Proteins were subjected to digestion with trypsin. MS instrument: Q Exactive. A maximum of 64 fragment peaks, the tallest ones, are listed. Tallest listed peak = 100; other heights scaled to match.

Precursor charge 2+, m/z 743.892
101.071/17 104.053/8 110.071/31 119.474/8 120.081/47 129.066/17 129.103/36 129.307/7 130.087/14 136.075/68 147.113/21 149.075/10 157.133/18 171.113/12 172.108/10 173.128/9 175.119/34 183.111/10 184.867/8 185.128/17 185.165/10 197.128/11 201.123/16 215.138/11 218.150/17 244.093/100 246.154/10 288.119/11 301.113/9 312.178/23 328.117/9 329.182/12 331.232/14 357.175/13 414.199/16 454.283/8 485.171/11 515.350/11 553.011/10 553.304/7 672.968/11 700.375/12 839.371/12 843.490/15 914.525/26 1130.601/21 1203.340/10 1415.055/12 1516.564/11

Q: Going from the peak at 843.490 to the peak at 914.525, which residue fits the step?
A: A gap of 71.035 fits alanine (A), residue mass 71.037.

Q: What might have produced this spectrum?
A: AGDLSEAVNDALLAK, probability 99%

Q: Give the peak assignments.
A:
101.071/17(a2) 104.053/8(?) 110.071/31(?) 119.474/8(?) 120.081/47(?) 129.066/17(b2) 129.103/36(y1-H2O) 129.307/7(?) 130.087/14(y1-NH3) 136.075/68(?) 147.113/21(y1) 149.075/10(?) 157.133/18(?) 171.113/12(?) 172.108/10(?) 173.128/9(?) 175.119/34(?) 183.111/10(?) 184.867/8(?) 185.128/17(?) 185.165/10(?) 197.128/11(?) 201.123/16(y2-NH3) 215.138/11(?) 218.150/17(y2) 244.093/100(b3) 246.154/10(?) 288.119/11(int. SEA) 301.113/9(int. NDA) 312.178/23(?) 328.117/9(?) 329.182/12(a4) 331.232/14(y3) 357.175/13(b4) 414.199/16(int. EAVN) 454.283/8(?) 485.171/11(?) 515.350/11(y5) 553.011/10(?) 553.304/7(?) 672.968/11(?) 700.375/12(?) 839.371/12(?) 843.490/15(y8) 914.525/26(y9) 1130.601/21(y11) 1203.340/10(?) 1415.055/12(?) 1516.564/11(?)

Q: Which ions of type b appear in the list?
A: b2, b3 and b4.

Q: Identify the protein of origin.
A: ThiF family protein (L490_3859, A0ABR4RA73), residues 167 to 181.

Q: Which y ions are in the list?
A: y1, y2, y3, y5, y8, y9 and y11.

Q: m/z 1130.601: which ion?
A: m/z 1130.601 is labelled y11, which refers to the last 11 residues (SEAVNDALLAK), charge 1+.